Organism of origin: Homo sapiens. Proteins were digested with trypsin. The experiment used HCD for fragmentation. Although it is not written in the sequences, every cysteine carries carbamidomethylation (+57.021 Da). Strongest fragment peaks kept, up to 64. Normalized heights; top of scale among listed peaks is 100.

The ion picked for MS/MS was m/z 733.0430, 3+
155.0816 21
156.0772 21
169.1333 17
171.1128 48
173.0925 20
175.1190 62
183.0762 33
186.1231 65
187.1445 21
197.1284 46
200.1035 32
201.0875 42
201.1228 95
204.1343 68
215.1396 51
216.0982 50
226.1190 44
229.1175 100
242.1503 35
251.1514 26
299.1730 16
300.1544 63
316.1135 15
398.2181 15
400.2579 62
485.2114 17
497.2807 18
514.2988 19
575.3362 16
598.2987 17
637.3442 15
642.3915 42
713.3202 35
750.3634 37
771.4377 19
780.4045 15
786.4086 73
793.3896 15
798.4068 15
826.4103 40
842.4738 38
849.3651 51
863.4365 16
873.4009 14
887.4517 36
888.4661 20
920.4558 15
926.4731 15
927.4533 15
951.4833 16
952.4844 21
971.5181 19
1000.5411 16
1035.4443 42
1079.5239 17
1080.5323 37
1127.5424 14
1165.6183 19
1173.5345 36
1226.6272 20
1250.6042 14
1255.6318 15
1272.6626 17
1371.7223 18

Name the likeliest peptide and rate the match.
#1 VEAEFHLVTAEEAEKNPVGK, probability 0.99

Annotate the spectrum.
204.1343: y2, 400.2579: y4, 514.2988: y5, 642.3915: y6, 771.4377: y7, 842.4738: y8, 971.5181: y9, 1272.6626: y12, 1371.7223: y13, 229.1175: b2, 300.1544: b3, 713.3202: b6, 826.4103: b7, 1226.6272: b11, 186.1231: y2-H2O, 497.2807: y5-NH3, 1255.6318: y12-NH3, 201.1228: a2, 398.2181: int FHL, 485.2114: int AEFH

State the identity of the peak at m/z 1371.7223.
The annotation at m/z 1371.7223 is y13, which stands for the last 13 residues (VTAEEAEKNPVGK), charge 1+.